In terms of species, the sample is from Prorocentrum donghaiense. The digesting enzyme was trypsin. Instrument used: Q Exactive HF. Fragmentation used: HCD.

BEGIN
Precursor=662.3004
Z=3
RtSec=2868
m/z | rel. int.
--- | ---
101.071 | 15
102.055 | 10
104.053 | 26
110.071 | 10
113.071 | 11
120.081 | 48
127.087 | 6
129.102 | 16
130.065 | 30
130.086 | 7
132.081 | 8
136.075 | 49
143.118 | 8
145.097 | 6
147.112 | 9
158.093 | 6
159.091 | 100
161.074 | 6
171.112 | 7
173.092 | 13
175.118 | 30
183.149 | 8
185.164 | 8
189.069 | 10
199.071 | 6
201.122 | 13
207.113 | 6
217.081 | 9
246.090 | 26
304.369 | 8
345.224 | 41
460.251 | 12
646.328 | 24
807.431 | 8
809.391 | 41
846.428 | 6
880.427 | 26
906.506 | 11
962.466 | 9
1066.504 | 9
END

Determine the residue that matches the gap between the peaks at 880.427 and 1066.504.
Difference 186.077, in line with tryptophan (W) (residue mass 186.079).

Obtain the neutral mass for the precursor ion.
Applying (m/z − 1.00728) × 3 yields 1983.879 Da.

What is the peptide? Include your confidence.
{"MNIDTDTQWAYWDGIR": "99%"}

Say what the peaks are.
101.071 → Imm-Q
104.053 → Imm-M
136.075 → Imm-Y
143.118 → internal GI-CO
158.093 → y1-NH3
159.091 → Imm-W
171.112 → internal GI
175.118 → y1
199.071 → internal DT-H2O
217.081 → internal DT
246.090 → b2
345.224 → y3
460.251 → y4
646.328 → y5
809.391 → y6
880.427 → y7
1066.504 → y8

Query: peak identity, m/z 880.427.
At m/z 880.427: y7, corresponding to the last 7 residues (AYWDGIR), charge 1+.

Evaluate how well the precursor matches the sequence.
That is an error of +0.4 ppm, since the calculated m/z is 662.3001.

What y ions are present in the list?
y1, y3, y4, y5, y6, y7 and y8.